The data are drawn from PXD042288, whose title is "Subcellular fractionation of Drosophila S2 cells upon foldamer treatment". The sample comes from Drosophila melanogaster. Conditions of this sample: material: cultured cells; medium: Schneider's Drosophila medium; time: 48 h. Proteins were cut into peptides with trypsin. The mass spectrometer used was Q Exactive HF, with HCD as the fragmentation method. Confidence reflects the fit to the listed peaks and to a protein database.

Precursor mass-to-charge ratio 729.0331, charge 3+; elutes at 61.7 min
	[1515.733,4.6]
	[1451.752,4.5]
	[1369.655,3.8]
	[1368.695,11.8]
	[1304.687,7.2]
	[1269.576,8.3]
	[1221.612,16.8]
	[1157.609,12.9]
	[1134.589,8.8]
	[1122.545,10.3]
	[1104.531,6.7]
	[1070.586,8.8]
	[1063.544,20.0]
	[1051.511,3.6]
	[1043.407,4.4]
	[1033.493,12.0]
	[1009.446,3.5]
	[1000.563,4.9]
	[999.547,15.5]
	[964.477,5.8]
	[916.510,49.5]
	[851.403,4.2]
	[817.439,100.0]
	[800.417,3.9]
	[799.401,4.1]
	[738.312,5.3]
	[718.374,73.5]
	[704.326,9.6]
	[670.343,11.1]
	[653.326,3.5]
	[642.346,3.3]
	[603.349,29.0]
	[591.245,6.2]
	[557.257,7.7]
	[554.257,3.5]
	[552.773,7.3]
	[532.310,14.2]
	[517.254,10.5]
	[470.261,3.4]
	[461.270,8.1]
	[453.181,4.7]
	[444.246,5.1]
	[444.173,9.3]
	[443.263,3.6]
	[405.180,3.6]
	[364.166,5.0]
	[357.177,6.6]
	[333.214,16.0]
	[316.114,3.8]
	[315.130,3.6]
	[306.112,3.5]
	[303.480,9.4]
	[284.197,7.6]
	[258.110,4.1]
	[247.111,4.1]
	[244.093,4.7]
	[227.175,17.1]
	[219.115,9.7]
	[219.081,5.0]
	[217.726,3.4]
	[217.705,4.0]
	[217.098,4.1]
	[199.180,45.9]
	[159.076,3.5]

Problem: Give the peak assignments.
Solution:
* 333.214 = y_3 +SVK
* 461.270 = y_4 +Q
* 532.310 = y_5 +A
* 603.349 = y_6 +A
* 718.374 = y_7 +D
* 817.439 = y_8 +V
* 916.510 = y_9 +V
* 1063.544 = y_10 +M[Oxidation]
* 1134.589 = y_11 +A
* 1221.612 = y_12 +S
* 1368.695 = y_13 +F
* 227.175 = b_2 +II
* 284.197 = b_3 +G
* 470.261 = b_5 +AD
* 670.343 = b_7 +AE
* 964.477 = b_9 +FF
* 1051.511 = b_10 +S
* 1122.545 = b_11 +A
* 1269.576 = b_12 +M[Oxidation]
* 443.263 = y_4-H2O
* 444.246 = y_4-NH3
* 800.417 = y_8-NH3
* 999.547 = y_10-CH4SO
* 1070.586 = y_11-CH4SO
* 1157.609 = y_12-CH4SO
* 1304.687 = y_13-CH4SO
* 1451.752 = y_14-CH4SO
* 799.401 = b_8-H2O
* 1033.493 = b_10-H2O
* 1104.531 = b_11-H2O
* 199.180 = a_2
* 642.346 = a_7
* 159.076 = internal SA
* 219.081 = internal AM[Oxidation]
* 219.115 = internal M[Oxidation]V-CO
* 244.093 = internal GAD
* 247.111 = internal M[Oxidation]V
* 258.110 = internal ADA
* 306.112 = internal SAM[Oxidation]
* 315.130 = internal GADA
* 316.114 = internal DAE
* 357.177 = internal IGAD
* 405.180 = internal SAM[Oxidation]V
* 453.181 = internal FSAM[Oxidation]

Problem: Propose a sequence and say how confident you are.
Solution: IIGADAEFFSAM[Oxidation]VVDAAQSVK [near certain, 99%]

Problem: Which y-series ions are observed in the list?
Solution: y3, y4, y5, y6, y7, y8, y9, y10, y11, y12 and y13.